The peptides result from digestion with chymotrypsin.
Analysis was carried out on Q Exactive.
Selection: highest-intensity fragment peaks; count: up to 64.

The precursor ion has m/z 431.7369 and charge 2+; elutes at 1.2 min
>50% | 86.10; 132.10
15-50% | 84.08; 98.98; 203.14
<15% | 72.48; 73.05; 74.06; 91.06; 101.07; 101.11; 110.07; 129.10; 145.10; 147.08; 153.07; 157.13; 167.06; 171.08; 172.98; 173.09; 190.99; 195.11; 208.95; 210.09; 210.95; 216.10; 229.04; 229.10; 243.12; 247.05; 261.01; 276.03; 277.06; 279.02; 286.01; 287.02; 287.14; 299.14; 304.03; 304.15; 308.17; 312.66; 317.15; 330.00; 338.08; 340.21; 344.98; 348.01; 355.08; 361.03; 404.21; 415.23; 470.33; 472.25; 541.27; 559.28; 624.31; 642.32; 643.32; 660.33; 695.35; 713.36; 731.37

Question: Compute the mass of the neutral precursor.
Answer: (m/z − 1.00728) × 2 = 861.459 Da.

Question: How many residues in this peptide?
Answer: It has 9 residues.

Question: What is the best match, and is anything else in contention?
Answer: KSQAGSTAL
Reliability: 0.99

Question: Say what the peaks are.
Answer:
132.10	y1
203.14	y2
415.23	b4
472.25	b5
559.28	b6
660.33	b7
731.37	b8
541.27	b6-18
642.32	b7-18
713.36	b8-18
101.11	a1
145.10	int. TA-28
173.09	int. TA
216.10	int. SQ
287.14	int. SQA
317.15	int. AGST
74.06	immonium T
84.08	immonium K-17
86.10	immonium L/I
101.07	immonium Q

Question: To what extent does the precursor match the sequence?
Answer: The expected m/z is 431.7351, making the error +4.2 ppm.